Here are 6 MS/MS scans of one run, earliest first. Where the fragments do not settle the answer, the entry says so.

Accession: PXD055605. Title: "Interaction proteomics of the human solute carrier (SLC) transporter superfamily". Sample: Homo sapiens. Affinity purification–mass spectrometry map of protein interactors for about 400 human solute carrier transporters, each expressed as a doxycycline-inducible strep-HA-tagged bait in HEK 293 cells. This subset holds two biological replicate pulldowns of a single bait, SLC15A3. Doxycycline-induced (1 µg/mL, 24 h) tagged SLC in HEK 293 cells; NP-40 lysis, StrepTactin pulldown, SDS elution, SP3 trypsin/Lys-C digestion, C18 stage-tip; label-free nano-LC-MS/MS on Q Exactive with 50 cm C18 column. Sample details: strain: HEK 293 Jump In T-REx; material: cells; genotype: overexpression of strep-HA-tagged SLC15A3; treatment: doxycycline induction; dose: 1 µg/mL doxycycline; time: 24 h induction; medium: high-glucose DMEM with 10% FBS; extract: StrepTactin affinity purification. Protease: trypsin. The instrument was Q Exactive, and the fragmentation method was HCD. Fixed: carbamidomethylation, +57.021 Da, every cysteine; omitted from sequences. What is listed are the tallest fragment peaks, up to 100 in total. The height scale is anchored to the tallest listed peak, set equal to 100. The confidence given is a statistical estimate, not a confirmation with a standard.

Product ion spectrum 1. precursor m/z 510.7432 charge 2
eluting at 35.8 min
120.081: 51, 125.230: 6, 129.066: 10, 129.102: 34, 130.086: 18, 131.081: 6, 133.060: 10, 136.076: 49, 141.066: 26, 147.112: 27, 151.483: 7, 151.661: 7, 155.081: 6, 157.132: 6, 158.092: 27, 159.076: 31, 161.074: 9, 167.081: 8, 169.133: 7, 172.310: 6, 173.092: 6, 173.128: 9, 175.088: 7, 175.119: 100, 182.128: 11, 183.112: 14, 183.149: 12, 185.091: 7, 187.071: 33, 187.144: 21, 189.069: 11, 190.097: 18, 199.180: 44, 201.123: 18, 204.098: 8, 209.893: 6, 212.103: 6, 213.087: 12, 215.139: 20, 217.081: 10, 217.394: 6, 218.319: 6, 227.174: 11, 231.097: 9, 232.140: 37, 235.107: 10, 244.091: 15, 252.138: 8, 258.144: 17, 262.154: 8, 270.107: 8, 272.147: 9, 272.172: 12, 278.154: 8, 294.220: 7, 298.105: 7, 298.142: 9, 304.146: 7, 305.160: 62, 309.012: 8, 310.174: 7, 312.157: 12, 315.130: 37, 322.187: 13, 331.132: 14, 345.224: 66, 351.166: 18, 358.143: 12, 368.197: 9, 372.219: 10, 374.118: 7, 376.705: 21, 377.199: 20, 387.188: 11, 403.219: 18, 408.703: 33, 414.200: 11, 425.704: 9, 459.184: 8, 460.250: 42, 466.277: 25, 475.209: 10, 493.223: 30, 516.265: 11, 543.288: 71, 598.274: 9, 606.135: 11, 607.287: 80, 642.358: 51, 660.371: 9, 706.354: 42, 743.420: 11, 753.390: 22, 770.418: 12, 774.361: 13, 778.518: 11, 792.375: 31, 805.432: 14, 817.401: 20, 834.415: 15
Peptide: ADQVM[+15.9949]DLGR [near certain, 99%]
Ions assigned:
| m/z | ion |
|---|---|
| 158.092 | y1-NH3 |
| 159.076 | a2 |
| 175.119 | y1 |
| 187.071 | b2 |
| 232.140 | y2 |
| 272.147 | y5-CH4SO++ |
| 298.105 | b3-NH3 |
| 304.146 | y5++ |
| 315.130 | b3 |
| 345.224 | y3 |
| 408.703 | y7-H2O++ |
| 414.200 | b4 |
| 460.250 | y4 |
| 543.288 | y5-CH4SO |
| 607.287 | y5 |
| 642.358 | y6-CH4SO |
| 706.354 | y6 |
| 770.418 | y7-CH4SO |
| 834.415 | y7 |

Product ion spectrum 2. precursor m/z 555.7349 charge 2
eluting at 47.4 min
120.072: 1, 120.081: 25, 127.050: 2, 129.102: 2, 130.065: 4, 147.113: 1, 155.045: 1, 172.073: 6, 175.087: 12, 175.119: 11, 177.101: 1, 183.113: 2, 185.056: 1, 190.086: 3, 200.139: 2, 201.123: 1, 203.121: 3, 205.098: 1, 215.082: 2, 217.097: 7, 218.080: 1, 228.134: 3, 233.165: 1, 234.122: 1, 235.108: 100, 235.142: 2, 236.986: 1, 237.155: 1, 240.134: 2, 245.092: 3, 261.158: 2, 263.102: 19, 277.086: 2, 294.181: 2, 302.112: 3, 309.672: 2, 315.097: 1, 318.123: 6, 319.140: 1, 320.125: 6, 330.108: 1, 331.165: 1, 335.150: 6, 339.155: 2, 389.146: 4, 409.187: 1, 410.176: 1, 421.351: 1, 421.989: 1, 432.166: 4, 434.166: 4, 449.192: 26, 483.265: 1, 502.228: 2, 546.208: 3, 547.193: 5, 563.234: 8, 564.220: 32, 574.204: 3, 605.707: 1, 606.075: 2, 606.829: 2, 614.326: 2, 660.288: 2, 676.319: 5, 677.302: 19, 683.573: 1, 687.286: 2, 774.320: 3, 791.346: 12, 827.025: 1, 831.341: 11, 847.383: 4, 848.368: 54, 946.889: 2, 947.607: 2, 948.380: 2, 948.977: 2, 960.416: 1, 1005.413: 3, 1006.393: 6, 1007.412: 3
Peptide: DFGNIN[+0.9840]NCR [near certain, 98%]
Ions assigned:
| m/z | ion |
|---|---|
| 120.081 | immonium F |
| 172.073 | GN internal |
| 175.119 | y1 |
| 177.101 | FG-CO internal |
| 200.139 | NI-CO internal |
| 205.098 | FG internal |
| 228.134 | NI internal |
| 235.108 | a2 |
| 245.092 | b2-H2O |
| 263.102 | b2 |
| 302.112 | b3-H2O |
| 318.123 | y2-NH3 |
| 319.140 | FGN internal |
| 320.125 | b3 |
| 335.150 | y2 |
| 339.155 | y5++ |
| 432.166 | y3-NH3 |
| 434.166 | b4 |
| 449.192 | y3 |
| 546.208 | y4-H2O |
| 547.193 | y4-NH3 |
| 564.220 | y4 |
| 677.302 | y5 |
| 774.320 | y6-NH3 |
| 791.346 | y6 |
| 831.341 | y7-NH3 |
| 848.368 | y7 |

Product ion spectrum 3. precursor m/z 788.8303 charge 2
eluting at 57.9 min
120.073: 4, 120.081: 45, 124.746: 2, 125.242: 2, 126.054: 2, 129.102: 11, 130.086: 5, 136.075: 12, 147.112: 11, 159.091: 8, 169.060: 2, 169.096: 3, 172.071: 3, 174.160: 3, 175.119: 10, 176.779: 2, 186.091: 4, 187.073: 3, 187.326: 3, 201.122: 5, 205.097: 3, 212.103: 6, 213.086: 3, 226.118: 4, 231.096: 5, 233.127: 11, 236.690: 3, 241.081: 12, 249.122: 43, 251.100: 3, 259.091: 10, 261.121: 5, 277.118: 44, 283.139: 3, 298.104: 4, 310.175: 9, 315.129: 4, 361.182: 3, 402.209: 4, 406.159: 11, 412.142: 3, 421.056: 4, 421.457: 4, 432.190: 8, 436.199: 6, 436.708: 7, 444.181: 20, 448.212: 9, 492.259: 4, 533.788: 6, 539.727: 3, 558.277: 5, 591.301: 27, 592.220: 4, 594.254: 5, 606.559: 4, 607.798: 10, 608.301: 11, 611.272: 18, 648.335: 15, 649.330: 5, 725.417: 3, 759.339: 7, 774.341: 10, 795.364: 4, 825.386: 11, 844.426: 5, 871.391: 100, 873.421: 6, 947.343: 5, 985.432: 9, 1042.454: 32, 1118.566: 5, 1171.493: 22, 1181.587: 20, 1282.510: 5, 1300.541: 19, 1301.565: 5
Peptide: FEEEGNPYYSS[+27.9949]AR [likely, 80%]; FEEEGNPYYS[+27.9949]SAR [long shot, 5%]
These differ only in where the modification sits.
Ions assigned (best match):
| m/z | ion |
|---|---|
| 120.081 | immonium F |
| 136.075 | immonium Y |
| 172.071 | GN internal |
| 175.119 | y1 |
| 212.103 | NP internal |
| 231.096 | EE-CO internal |
| 233.127 | PY-CO internal |
| 241.081 | EE-H2O internal |
| 249.122 | a2 |
| 251.100 | YS internal |
| 259.091 | EE internal |
| 261.121 | PY internal |
| 277.118 | b2 |
| 361.182 | y3 |
| 406.159 | b3 |
| 436.199 | y7++ |
| 448.212 | y4 |
| 592.220 | b5 |
| 594.254 | y5-NH3 |
| 611.272 | y5 |
| 774.341 | y6 |
| 871.391 | y7 |
| 985.432 | y8 |
| 1042.454 | y9 |
| 1171.493 | y10 |
| 1300.541 | y11 |

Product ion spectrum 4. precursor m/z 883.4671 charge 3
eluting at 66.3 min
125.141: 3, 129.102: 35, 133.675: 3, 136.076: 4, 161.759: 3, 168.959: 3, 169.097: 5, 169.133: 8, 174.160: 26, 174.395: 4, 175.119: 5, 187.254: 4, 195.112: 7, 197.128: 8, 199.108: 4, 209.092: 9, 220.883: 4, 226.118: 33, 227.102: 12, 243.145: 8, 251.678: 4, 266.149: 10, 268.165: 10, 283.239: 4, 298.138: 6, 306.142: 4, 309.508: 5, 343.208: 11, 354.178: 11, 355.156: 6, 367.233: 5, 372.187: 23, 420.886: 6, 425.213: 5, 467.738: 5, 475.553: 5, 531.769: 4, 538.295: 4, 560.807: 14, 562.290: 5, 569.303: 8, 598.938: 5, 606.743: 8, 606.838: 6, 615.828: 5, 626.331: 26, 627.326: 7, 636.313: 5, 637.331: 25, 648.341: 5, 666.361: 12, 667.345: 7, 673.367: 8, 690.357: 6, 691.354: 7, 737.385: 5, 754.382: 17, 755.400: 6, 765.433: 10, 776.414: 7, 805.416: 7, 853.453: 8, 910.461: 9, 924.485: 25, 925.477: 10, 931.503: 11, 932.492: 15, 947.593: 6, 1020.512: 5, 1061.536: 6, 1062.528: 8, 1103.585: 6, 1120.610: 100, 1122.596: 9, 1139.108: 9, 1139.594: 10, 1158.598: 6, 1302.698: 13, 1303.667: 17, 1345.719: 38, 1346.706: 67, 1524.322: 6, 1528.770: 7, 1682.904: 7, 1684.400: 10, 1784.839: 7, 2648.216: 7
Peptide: NKEPPAPAQ[+0.9840]QLQPQPVAVQGPEPAR [toss-up, 60%]; NKEPPAPAQQ[+0.9840]LQPQPVAVQGPEPAR [long shot, 30%]
These differ only in where the modification sits.
Ions assigned (best match):
| m/z | ion |
|---|---|
| 169.097 | PA internal |
| 169.133 | PV-CO internal |
| 175.119 | y1 |
| 195.112 | PP internal |
| 197.128 | PV internal |
| 199.108 | EP-CO internal |
| 209.092 | EP-H2O internal |
| 226.118 | b2-NH3 |
| 227.102 | EP internal |
| 243.145 | b2 |
| 266.149 | PPA internal |
| 268.165 | PVA internal |
| 298.138 | PAQ[+0.9840] internal |
| 343.208 | y3 |
| 354.178 | b3-H2O |
| 355.156 | b3-NH3 |
| 367.233 | PVAV internal |
| 372.187 | b3 |
| 467.738 | b9++ |
| 531.769 | b10++ |
| 560.807 | y11++ |
| 569.303 | y5 |
| 615.828 | y12-H2O++ |
| 626.331 | y6 |
| 637.331 | b6 |
| 673.367 | y13++ |
| 737.385 | y14++ |
| 754.382 | y7 |
| 805.416 | b8 |
| 853.453 | y8 |
| 924.485 | y9 |
| 1062.528 | b10 |
| 1103.585 | y11-NH3 |
| 1120.610 | y11 |
| 1139.108 | y22++ |
| 1303.667 | b12 |
| 1345.719 | y13 |
| 1528.770 | b14 |

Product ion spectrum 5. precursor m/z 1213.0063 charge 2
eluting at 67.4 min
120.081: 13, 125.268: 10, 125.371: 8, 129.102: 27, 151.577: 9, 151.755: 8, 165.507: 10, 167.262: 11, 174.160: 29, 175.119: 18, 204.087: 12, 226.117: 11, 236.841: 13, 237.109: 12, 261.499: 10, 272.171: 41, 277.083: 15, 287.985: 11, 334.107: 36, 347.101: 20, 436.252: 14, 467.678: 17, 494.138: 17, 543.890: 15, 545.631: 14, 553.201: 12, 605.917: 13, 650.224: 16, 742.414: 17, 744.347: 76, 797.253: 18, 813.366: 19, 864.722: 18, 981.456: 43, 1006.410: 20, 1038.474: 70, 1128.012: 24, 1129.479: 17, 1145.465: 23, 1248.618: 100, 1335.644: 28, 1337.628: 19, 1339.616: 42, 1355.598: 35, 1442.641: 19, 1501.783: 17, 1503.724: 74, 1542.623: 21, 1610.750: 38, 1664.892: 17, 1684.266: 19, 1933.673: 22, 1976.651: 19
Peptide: SSFCGEM[+15.9949]PASP[+15.9949]LGPACPSAGCPR [long shot, 20%]; SSFCGEM[+15.9949]PASPLGP[+15.9949]ACPSAGCPR [long shot, 10%]
These differ only in where the modification sits.
Ions assigned (best match):
| m/z | ion |
|---|---|
| 120.081 | immonium F |
| 175.119 | y1 |
| 226.117 | GPA internal |
| 272.171 | y2 |
| 334.107 | GEM[+15.9949] internal |
| 347.101 | CGE internal |
| 494.138 | CGEM[+15.9949] internal |
| 650.224 | b6-H2O |
| 744.347 | y7 |
| 797.253 | b7-H2O |
| 1129.479 | y11 |
| 1337.628 | y13-H2O |
| 1355.598 | y13 |
| 1442.641 | y14 |
| 1610.750 | y16 |

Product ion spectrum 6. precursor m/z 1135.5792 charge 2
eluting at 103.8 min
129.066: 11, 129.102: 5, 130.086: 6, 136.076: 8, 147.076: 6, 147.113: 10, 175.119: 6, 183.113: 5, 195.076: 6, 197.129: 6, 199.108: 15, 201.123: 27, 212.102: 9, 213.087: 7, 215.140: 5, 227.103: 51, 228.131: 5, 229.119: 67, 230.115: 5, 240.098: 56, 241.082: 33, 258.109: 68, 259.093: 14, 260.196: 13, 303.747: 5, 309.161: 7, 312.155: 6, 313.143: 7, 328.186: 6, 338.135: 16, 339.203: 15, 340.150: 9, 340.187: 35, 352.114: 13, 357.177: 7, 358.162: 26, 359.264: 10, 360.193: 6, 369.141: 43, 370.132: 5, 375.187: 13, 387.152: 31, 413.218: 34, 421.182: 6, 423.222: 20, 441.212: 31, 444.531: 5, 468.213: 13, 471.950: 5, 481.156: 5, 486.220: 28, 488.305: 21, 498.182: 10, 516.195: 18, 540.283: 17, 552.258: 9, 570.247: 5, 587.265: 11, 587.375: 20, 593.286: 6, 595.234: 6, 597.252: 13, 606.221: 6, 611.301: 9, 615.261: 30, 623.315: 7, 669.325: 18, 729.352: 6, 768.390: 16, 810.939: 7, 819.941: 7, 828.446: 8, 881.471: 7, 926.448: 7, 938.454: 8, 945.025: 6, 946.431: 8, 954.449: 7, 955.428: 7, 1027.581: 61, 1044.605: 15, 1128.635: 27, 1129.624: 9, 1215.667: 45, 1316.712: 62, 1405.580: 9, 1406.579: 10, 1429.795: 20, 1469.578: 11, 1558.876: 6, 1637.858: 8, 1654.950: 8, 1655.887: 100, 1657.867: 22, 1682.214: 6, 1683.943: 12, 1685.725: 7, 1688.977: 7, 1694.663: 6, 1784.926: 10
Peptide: VEEQEPELTSTPN[-17.0265]FVVEVIK [likely, 70%]
Ions assigned:
| m/z | ion |
|---|---|
| 129.102 | y1-H2O |
| 130.086 | y1-NH3 |
| 147.113 | y1 |
| 195.076 | PN[-17.0265] internal |
| 197.129 | LT-H2O internal |
| 199.108 | TP internal |
| 201.123 | a2 |
| 215.140 | LT internal |
| 227.103 | EP internal |
| 229.119 | b2 |
| 230.115 | EQ-CO internal |
| 240.098 | EQ-H2O internal |
| 241.082 | EE-H2O internal |
| 258.109 | EQ internal |
| 259.093 | EE internal |
| 260.196 | y2 |
| 328.186 | VVE internal |
| 340.150 | b3-H2O |
| 340.187 | PEL internal |
| 358.162 | b3 |
| 359.264 | y3 |
| 369.141 | EEQ-H2O internal |
| 387.152 | EEQ internal |
| 441.212 | PN[-17.0265]FV internal |
| 468.213 | b4-H2O |
| 486.220 | b4 |
| 488.305 | y4 |
| 516.195 | EEQE internal |
| 540.283 | PN[-17.0265]FVV internal |
| 587.265 | a5 |
| 587.375 | y5 |
| 597.252 | b5-H2O |
| 615.261 | b5 |
| 669.325 | PN[-17.0265]FVVE internal |
| 819.941 | y15-NH3++ |
| 828.446 | y15++ |
| 926.448 | a8 |
| 954.449 | b8 |
| 1027.581 | y9 |
| 1128.635 | y10 |
| 1215.667 | y11 |
| 1316.712 | y12 |
| 1429.795 | y13 |
| 1637.858 | y15-H2O |
| 1655.887 | y15 |
| 1784.926 | y16 |